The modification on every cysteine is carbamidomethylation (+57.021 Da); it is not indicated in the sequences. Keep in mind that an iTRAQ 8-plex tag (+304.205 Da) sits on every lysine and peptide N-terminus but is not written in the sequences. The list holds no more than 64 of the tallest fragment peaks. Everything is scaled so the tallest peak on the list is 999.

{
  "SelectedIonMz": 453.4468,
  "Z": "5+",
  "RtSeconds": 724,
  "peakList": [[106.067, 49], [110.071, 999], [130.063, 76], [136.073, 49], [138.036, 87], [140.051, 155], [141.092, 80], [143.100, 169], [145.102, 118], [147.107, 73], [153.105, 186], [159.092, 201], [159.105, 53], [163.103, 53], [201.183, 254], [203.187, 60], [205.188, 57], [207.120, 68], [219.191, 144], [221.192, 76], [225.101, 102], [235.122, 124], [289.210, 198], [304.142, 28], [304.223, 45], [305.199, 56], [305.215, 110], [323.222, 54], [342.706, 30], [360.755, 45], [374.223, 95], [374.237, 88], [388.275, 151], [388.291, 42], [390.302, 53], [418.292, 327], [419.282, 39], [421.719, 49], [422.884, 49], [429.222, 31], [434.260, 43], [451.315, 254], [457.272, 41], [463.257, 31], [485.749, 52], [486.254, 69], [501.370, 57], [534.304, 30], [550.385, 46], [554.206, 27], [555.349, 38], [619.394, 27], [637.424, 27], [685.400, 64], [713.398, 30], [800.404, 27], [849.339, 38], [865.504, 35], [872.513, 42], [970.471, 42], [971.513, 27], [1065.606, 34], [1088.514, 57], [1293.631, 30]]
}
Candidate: LHEGDNWHVPHSVK
Confidence: firm
Modified residues: only the fixed ones | Elemental formula: C88[13C]14H155N29[15N]2O27 | Share of listed intensity explained: 36% | Bond coverage: 8 of 13 | Order not shown by the fragments: G4-N6, W7-H8, V9-H11
Assignments: [(451.315, "y1+"), (550.385, "y2+"), (637.424, "y3+"), (418.292, "b1+"), (555.349, "b2+"), (342.706, "b3++"), (970.471, "b6+"), (485.749, "b6++"), (1293.631, "b8+"), (390.302, "a1+"), (110.071, "imm. H"), (159.092, "imm. W")]

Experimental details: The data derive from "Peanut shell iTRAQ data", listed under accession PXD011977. Taxon: Arachis hypogaea. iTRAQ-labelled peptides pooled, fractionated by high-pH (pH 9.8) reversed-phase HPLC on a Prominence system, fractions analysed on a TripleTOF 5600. Experimental condition: run type: fraction series; material: shell; extract: high-pH reversed-phase peptide fraction; itraq channels: mixed treatment conditions. Peptides were generated by digestion with trypsin. Recorded on TripleTOF 5600.